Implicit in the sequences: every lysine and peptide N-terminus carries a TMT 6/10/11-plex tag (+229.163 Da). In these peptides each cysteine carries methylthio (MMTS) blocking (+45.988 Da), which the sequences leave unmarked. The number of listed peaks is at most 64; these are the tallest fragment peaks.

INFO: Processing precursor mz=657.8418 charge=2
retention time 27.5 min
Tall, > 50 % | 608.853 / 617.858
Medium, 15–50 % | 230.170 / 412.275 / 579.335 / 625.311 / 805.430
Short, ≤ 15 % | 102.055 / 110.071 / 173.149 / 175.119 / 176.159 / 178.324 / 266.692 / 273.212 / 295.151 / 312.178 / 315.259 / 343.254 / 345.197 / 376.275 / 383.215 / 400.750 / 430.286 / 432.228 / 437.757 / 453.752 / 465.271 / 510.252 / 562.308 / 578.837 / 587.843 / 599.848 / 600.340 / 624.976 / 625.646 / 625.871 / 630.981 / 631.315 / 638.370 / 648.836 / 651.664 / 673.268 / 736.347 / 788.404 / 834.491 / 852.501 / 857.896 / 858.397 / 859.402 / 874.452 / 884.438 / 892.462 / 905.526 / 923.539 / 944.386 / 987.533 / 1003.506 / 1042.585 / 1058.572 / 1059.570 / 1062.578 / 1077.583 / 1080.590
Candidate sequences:
  LS[+79.9663]PEPVAHR	99%
Chemical formula: C52[13C]4H93N15[15N]O18P
Monoisotopic mass: 1313.6696 Da
Error: -0.4 ppm
Share of listed intensity explained: 57%
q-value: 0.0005
Source protein: Smad nuclear-interacting protein 1 (Snip1, Q8BIZ6)
Taxon: Mus musculus
Observed mass: 1313.669 Da
Residues the ladder does not order: P3-E4, P5-V6
Peak annotations: 175.12 y1 | 312.18 y2 | 383.22 y3 | 579.34 y5 | 805.43 y7 | 343.25 b1 | 510.25 b2 | 736.35 b4 | 1003.51 b7 | 295.15 y2-NH3 | 562.31 y5-NH3 | 788.40 y7-NH3 | 874.45 y8-H3PO4 | 412.28 b2-H3PO4 | 638.37 b4-H3PO4 | 834.49 b6-H3PO4 | 905.53 b7-H3PO4 | 1042.59 b8-H3PO4 | 315.26 a1 | 608.85 prec-H3PO4^2+ | 648.84 prec-H2O^2+ | 631.32 internal-PEPVAH | 102.06 imm. E | 110.07 imm. H | 230.17 tag ion

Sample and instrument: The analysed material came from Mus musculus. Sample details: strain: C57BL/6J; material: quadriceps muscle; extract: TiO2 phosphopeptide enrichment (acetyl-lysine flow-through); sex: female; mixed groups: young, aged, aged + Corylin, pooled reference. Proteolysis was carried out with trypsin. The spectra were recorded on Orbitrap Fusion Lumos.